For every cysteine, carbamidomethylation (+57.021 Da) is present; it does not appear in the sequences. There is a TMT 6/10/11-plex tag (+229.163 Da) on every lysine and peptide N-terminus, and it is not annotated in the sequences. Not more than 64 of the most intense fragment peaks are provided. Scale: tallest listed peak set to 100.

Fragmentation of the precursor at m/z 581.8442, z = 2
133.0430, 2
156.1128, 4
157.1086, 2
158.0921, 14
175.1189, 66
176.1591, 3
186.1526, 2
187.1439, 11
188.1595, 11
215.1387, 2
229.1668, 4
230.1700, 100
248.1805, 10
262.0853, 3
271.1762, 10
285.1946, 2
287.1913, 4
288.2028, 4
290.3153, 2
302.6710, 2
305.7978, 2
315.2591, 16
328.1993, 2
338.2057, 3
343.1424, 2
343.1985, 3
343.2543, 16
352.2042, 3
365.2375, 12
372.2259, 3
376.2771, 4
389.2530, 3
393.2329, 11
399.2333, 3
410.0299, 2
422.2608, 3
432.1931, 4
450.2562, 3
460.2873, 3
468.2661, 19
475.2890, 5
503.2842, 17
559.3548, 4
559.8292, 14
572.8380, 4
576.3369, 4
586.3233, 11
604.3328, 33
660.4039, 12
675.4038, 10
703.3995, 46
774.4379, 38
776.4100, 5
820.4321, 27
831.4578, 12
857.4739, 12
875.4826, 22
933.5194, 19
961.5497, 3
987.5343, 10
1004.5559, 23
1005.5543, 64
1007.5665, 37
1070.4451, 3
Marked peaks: {"175.1189": "y1 +R", "288.2028": "y2 +L", "389.2530": "y3 +T", "460.2873": "y4 +A", "559.3548": "y5 +V", "660.4039": "y6 +T", "820.4321": "y7 +C", "343.2543": "b1 +L", "503.2842": "b2 +C", "604.3328": "b3 +T", "703.3995": "b4 +V", "774.4379": "b5 +A", "875.4826": "b6 +T", "157.1086": "y1-H2O", "158.0921": "y1-NH3", "271.1762": "y2-NH3", "372.2259": "y3-NH3", "586.3233": "b3-H2O", "857.4739": "b6-H2O", "315.2591": "a1", "475.2890": "a2", "576.3369": "a3", "675.4038": "a4", "572.8380": "precursor-H2O^2", "187.1439": "TL-CO internal", "215.1387": "TL internal", "262.0853": "CT internal", "432.1931": "CTVA internal", "133.0430": "C(cam) immonium", "230.1700": "tag ion"}
ID: LCTVATLR
Chance of being right: 99%
Calculated monoisotopic mass: 1161.6743 Da | Error: -0.4 ppm | Matched intensity: 62% | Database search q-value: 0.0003 | Source protein: Albumin (ALB, P02768) | Observed mass: 1161.674 Da | Residues whose order the peaks leave open: none

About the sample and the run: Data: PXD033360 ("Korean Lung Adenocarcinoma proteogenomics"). The biological material was derived from Homo sapiens. Experimental condition: material: lung tissue; clinical group: never-smoker lung adenocarcinoma without EGFR or ALK alteration; extract: tryptic peptides, high-pH reversed-phase fraction, global proteome; fraction: 15. Digestion: trypsin. Acquisition details: instrument Q Exactive, fragmentation HCD.